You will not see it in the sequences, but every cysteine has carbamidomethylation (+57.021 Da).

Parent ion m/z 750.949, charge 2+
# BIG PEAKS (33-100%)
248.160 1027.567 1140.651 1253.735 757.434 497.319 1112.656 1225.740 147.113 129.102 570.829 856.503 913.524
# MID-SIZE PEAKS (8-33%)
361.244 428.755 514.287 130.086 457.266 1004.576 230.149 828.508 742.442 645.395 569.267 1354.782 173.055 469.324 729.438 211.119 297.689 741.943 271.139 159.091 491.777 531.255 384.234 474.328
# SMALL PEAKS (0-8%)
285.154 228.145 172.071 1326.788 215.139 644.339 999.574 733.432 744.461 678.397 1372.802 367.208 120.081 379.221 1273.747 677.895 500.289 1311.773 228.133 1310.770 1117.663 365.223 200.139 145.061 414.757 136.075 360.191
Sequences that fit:
#1 ARGVLPYVGNLITK - very strong
Modified residues: none
Theoretical neutral mass: 1499.8824 Da
Bond coverage: 10 of 13
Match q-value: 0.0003
Order not fixed by the main ion series: A1-R2, G3-V4, P6-Y7
Fragment ions: 129.102 -> y1-H2O, 130.086 -> y1-NH3, 136.075 -> imm Y, 147.113 -> y1, 172.071 -> internal GN, 200.139 -> internal NL-CO, 211.119 -> b2-NH3, 215.139 -> internal IT, 228.133 -> internal NL, 228.145 -> b2, 230.149 -> y2-H2O, 248.160 -> y2, 271.139 -> internal VGN, 285.154 -> internal GNL, 360.191 -> internal PYV, 361.244 -> y3, 367.208 -> b4-NH3, 379.221 -> b7²⁺, 384.234 -> b4, 428.755 -> b8²⁺, 457.266 -> b9²⁺, 469.324 -> a5, 474.328 -> y4, 497.319 -> b5, 514.287 -> b10²⁺, 531.255 -> internal PYVGN, 570.829 -> b11²⁺, 644.339 -> internal PYVGNL, 645.395 -> y6, 677.895 -> b13²⁺, 678.397 -> b13²⁺ 13C, 729.438 -> a7, 741.943 -> precursor-H2O²⁺, 742.442 -> precursor-H2O²⁺ 13C, 744.461 -> y7, 757.434 -> b7, 828.508 -> a8, 856.503 -> b8, 913.524 -> b9, 999.574 -> a10, 1004.576 -> y9, 1027.567 -> b10, 1112.656 -> a11, 1117.663 -> y10, 1140.651 -> b11, 1225.740 -> a12, 1253.735 -> b12, 1273.747 -> y12, 1326.788 -> a13, 1354.782 -> b13

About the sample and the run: Digestion: trypsin. Precursors were fragmented using HCD; instrument: Orbitrap Exploris 480.